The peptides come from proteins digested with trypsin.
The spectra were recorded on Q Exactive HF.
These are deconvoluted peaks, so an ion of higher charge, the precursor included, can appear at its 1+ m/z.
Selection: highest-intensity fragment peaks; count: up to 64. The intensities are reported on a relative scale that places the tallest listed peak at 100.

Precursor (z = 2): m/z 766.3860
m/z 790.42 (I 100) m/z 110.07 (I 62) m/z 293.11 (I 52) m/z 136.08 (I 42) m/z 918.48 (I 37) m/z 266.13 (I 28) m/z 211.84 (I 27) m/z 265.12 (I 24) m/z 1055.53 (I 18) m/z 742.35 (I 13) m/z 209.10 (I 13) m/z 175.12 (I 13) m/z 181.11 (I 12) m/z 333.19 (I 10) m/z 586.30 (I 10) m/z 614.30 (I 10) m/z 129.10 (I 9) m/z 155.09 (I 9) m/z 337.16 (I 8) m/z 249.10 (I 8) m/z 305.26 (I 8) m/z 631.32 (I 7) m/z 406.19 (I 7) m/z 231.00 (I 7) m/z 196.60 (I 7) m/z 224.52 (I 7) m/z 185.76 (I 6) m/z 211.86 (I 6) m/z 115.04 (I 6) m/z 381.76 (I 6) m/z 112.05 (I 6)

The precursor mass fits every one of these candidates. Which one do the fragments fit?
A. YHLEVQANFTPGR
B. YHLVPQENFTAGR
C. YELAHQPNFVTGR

Choice C, YELAHQPNFVTGR. Compare the matched b and y ions: 1 for A, 1 for B and 9 for C.

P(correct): 99%
Fragment assignments: {"790.42": "y7", "110.07": "imm. H", "293.11": "b2", "136.08": "imm. Y", "918.48": "y8", "266.13": "HQ internal", "265.12": "a2", "1055.53": "y9", "742.35": "b6", "209.10": "AH internal", "175.12": "y1", "181.11": "AH-CO internal", "333.19": "y3", "586.30": "a5", "614.30": "b5", "337.16": "AHQ internal", "406.19": "b3"}